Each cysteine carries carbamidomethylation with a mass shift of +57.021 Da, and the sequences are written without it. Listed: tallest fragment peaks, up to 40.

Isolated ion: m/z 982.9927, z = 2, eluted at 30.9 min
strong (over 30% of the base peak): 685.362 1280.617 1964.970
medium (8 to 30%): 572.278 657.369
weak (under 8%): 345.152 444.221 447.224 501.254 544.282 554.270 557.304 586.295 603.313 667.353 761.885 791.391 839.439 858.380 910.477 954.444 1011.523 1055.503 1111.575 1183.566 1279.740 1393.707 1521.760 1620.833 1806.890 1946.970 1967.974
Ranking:
* TGWVGAIPGATYSTGVGSGAR: 99%
Elemental formula: C86H133N25O28
Calculated monoisotopic mass: 1963.9752 Da
Bond coverage: 13 of 20
Organism: Periconia digitata
Neutral mass: 1963.971 Da
Fragment ions:
447.224,y5
603.313,y7
791.391,y9
954.444,y10
1055.503,y11
1183.566,y13
1280.617,y14
1393.707,y15
1521.760,y17
1620.833,y18
1806.890,y19
345.152,b3
444.221,b4
501.254,b5
572.278,b6
685.362,b7
839.439,b9
910.477,b10
1011.523,b11
586.295,y7-NH3
554.270,b6-H2O
667.353,b7-H2O
544.282,a6
657.369,a7
1964.970,precursor

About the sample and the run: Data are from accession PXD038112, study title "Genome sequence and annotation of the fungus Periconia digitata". Organism of origin: Periconia digitata. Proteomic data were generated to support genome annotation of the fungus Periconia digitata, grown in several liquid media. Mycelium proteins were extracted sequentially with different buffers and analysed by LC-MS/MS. Conditions of this sample: strain: Y3 (CNCM I-4278); material: mycelium. The peptides result from digestion with trypsin. The instrument was timsTOF Pro.